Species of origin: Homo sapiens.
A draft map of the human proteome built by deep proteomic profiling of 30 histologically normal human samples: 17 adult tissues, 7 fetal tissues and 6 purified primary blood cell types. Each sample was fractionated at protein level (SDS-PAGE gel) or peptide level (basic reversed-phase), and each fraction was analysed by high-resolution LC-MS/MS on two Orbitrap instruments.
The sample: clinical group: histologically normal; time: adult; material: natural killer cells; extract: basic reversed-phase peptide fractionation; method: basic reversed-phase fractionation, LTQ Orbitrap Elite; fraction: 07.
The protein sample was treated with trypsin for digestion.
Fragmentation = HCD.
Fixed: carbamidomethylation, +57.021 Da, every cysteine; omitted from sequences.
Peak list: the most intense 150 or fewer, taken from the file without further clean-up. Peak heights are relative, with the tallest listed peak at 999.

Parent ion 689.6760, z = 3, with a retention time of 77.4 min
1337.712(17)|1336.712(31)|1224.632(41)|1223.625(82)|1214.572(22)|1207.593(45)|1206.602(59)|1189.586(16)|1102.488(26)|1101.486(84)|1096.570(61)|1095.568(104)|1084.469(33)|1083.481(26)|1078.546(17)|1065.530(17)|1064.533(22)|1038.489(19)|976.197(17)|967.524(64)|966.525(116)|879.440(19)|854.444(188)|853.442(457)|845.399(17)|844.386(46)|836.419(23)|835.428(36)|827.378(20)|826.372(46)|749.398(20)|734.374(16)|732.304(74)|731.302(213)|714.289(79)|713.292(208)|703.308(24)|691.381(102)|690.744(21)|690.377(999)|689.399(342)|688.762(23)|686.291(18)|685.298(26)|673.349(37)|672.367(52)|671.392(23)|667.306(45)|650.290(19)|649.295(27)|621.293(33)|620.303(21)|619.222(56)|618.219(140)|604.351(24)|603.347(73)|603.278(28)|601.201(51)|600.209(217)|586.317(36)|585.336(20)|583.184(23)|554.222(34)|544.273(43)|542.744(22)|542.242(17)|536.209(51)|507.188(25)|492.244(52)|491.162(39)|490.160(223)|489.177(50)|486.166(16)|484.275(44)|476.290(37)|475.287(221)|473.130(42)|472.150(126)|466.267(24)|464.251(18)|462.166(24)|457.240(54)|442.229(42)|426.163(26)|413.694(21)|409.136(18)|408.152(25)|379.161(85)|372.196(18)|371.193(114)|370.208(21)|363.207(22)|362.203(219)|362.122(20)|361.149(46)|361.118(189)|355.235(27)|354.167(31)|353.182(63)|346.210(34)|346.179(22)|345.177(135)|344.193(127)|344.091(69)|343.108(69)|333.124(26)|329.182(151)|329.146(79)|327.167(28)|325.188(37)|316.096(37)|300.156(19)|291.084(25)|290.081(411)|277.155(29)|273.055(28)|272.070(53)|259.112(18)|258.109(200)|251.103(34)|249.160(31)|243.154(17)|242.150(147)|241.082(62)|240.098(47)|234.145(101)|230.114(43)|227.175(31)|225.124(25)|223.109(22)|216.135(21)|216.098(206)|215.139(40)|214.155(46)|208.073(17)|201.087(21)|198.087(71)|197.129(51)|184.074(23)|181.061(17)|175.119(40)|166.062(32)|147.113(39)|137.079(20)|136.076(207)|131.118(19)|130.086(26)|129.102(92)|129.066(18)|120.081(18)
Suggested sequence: (carb)-N(deam)MAEQIIQEIYSQIQSK
Match probability: 99%
Competing matches: -
Molecular formula: C88H143N23O32S | Monoisotopic mass: 2065.9990 Da | Matched intensity: 71% | Cleavages seen: 14 of 16 | Protein match: Transketolase (TKT, P29401) | Position in protein: 265-281 | Taxon: Homo sapiens | Residues the ladder does not order: N1-M2, Y11-S12
Identified fragments: 129.102 y1-H2O; 130.086 y1-NH3; 136.076 immonium Y; 137.079 immonium Y M+1; 147.113 y1; 198.087 internal-SQ-H2O; 201.087 internal-AE; 214.155 internal-QI-CO; 216.098 internal-SQ; 216.135 y2-H2O; 223.109 internal-YS-CO; 227.175 internal-II; 230.114 internal-EQ-CO; 234.145 y2; 240.098 internal-EQ-H2O; 242.150 internal-QI; 243.154 internal-QI M+1; 249.160 internal-IY-CO; 251.103 internal-YS; 258.109 internal-EQ; 259.112 internal-EQ M+1; 272.070 b2-H2O; 273.055 b2-NH3; 277.155 internal-IY; 290.081 b2; 291.084 b2 M+1; 329.146 internal-AEQ; 329.182 internal-SQI; 333.124 a3; 343.108 b3-H2O; 344.091 b3-NH3; 344.193 y3-H2O; 345.177 y3-NH3; 346.179 y3-NH3 M+1; 353.182 internal-EQI-H2O; 355.235 internal-QII; 361.118 b3; 361.149 internal-YSQ-H2O; 362.122 b3 M+1; 362.203 y3; 363.207 y3 M+1; 370.208 internal-QIQ; 371.193 internal-EQI; 372.196 internal-EQI M+1; 379.161 internal-YSQ; 442.229 internal-AEQI; 457.240 internal-SQIQ; 462.166 a4; 472.150 b4-H2O; 473.130 b4-NH3; 475.287 y4; 476.290 y4 M+1; 484.275 internal-EQII; 490.160 b4; 491.162 b4 M+1; 492.244 internal-IYSQ; 585.336 y5-H2O; 586.317 y5-NH3; 600.209 b5-H2O; 603.347 y5; 604.351 y5 M+1; 618.219 b5; 619.222 b5 M+1; 672.367 y6-H2O; 673.349 y6-NH3; 703.308 a6; 713.292 b6-H2O; 714.289 b6-H2O M+1; 731.302 b6; 732.304 b6 M+1; 826.372 b7-H2O; 827.378 b7-H2O M+1; 835.428 y7-H2O; 836.419 y7-NH3; 844.386 b7; 853.442 y7; 854.444 y7 M+1; 966.525 y8; 967.524 y8 M+1; 1078.546 y9-NH3; 1083.481 b9-H2O; 1084.469 b9-NH3; 1095.568 y9; 1096.570 y9 M+1; 1101.486 b9; 1102.488 b9 M+1; 1206.602 y10-NH3; 1214.572 b10; 1223.625 y10; 1224.632 y10 M+1; 1336.712 y11; 1337.712 y11 M+1